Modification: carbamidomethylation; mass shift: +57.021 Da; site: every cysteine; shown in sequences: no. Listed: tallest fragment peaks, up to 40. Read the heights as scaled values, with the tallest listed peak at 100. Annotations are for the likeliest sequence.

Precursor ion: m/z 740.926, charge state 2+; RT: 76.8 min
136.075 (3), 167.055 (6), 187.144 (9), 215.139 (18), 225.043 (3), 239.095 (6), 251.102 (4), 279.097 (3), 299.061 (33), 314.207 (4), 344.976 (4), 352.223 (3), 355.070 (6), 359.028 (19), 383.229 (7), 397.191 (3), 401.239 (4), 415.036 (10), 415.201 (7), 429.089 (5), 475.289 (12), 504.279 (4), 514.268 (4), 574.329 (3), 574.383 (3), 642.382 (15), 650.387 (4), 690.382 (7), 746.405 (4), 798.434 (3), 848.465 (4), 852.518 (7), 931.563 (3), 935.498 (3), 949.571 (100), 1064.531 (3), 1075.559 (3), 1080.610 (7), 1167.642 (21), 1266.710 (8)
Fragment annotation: [(642.382, "y6"), (852.518, "y8 +PL"), (949.571, "y9 +P"), (475.289, "y9++"), (1080.610, "y10 +M"), (1167.642, "y11 +S"), (1266.710, "y12 +V"), (215.139, "b2 +TL"), (314.207, "b3 +V"), (401.239, "b4 +S"), (931.563, "y9-H2O"), (383.229, "b4-H2O"), (514.268, "b5-H2O"), (187.144, "a2"), (415.201, "int(VSMP)")]
Possible identities:
1. TLVSMPPLPGLDLK (90%)
Molecular formula: C68H117N15O19S
Bonds covered: 6 of 13
Protein match: DNA-binding protein RFX5 (RFX5, P48382)
Neutral mass: 1479.837 Da
Residues whose order the peaks leave open: T1-L2, P7-L8, P9-K14

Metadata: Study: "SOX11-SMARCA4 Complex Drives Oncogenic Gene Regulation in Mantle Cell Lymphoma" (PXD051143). The sample material stems from Homo sapiens. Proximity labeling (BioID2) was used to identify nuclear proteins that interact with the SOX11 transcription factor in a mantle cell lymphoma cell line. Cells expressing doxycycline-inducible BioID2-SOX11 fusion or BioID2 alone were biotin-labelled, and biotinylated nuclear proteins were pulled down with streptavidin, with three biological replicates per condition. Experimental condition: strain: JVM2; material: nuclear protein extract; genotype: BioID2-SOX11 fusion; treatment: doxycycline 0.1 ug/mL and biotin 50 uM; time: 24 h; extract: streptavidin pull-down of biotinylated proteins. The proteins were cleaved with trypsin. How were the spectra acquired? On Orbitrap Fusion Lumos, using HCD.